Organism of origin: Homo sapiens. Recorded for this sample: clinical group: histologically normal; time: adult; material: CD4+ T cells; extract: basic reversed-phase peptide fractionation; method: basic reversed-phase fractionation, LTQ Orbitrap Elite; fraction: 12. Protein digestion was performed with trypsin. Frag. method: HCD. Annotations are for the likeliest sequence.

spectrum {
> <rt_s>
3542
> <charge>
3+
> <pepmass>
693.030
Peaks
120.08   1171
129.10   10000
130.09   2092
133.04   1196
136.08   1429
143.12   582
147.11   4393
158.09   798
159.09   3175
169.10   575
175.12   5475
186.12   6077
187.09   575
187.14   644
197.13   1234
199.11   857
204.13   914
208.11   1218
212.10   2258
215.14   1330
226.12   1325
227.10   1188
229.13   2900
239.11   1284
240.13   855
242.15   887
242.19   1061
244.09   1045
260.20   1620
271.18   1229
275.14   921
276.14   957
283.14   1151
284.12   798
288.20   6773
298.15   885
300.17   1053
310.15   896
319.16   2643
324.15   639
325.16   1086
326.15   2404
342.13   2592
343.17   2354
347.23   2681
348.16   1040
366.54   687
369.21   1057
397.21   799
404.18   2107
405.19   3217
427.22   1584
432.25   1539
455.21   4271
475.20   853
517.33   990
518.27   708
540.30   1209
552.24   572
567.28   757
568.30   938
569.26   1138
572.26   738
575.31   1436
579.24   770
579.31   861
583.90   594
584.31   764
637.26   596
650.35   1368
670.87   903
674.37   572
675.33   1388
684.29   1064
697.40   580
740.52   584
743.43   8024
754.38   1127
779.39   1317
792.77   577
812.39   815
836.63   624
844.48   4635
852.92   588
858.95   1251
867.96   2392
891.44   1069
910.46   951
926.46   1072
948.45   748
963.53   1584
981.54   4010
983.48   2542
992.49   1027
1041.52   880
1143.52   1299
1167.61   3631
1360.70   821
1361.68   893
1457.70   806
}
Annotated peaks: y1 +K 147.11, y2 +I 260.20, y3 +S 347.23, y5 +GI 517.33, y7 +PE 743.43, y8 +T 844.48, y9 +H 981.54, y10 +W 1167.61, y10 2+ 584.31, y12 2+ +LI 697.40, y15 2+ +PED 867.96, b2 +(carb)-GK 229.13, b3 +N 343.17, b6 +PED 684.29, b8 +LI 910.46, y1-H2O 129.10, y1-NH3 130.09, y2-H2O 242.19, y9-H2O 963.53, y10-H2O 2+ 575.31, y15-H2O 2+ 858.95, b2-NH3 212.10, b3-H2O 325.16, b3-NH3 326.15, b5-NH3 552.24, int. PEG 284.12, int. PED 342.13, int. PEGI 397.21, int. PEDL 455.21, int. PEDLI 568.30, int. PEDLIW 754.38, immonium W 159.09
Matches:
- (carb)-GKNPEDLIWHTPEGISIK (confidence 0.99)
PTMs: carbamylation on the N-terminus
Molecular formula: C93H145N25O29
Taxon: Homo sapiens